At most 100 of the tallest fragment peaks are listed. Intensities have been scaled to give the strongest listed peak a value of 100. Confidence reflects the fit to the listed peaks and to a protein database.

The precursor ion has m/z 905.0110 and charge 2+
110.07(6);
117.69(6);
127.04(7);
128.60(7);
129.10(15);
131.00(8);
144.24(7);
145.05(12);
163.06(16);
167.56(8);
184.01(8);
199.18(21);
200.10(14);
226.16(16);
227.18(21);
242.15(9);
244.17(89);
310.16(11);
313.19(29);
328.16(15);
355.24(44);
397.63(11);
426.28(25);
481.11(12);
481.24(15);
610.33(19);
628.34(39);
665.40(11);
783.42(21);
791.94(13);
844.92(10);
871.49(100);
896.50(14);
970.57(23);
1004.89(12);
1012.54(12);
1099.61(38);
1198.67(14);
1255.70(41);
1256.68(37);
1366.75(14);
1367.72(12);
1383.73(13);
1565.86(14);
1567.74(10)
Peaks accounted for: 244.17 = y2, 871.49 = y8, 970.57 = y9, 1099.61 = y10, 1198.67 = y11, 1255.70 = y12, 1383.73 = y13, 791.94 = y15^2, 227.18 = b2, 355.24 = b3, 426.28 = b4, 1565.86 = b15, 783.42 = b15^2, 129.10 = y1-18, 226.16 = y2-18, 1366.75 = y13-17, 199.18 = a2, 896.50 = prec-17^2, 200.10 = int QA, 242.15 = int LQ, 313.19 = int LQA, 628.34 = int PSKDSL
Assignment: LLQAQGVEVPSKDSLPK - confident
Elemental formula: C80H137N21O26
Calculated mass: 1808.0044 Da
Precursor error: +1.7 ppm
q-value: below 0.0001
Species: Homo sapiens
Neutral mass: 1808.007 Da
Residues the ladder does not order: P10-L15, P16-K17

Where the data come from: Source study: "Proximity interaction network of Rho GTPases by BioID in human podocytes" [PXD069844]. The sample derives from Homo sapiens. Sample details: material: immortalized podocytes, streptavidin pulldown; treatment: BioID bait Cdc42; genotype: wild type. Protease: trypsin. Mass spectrometer used: Orbitrap Fusion.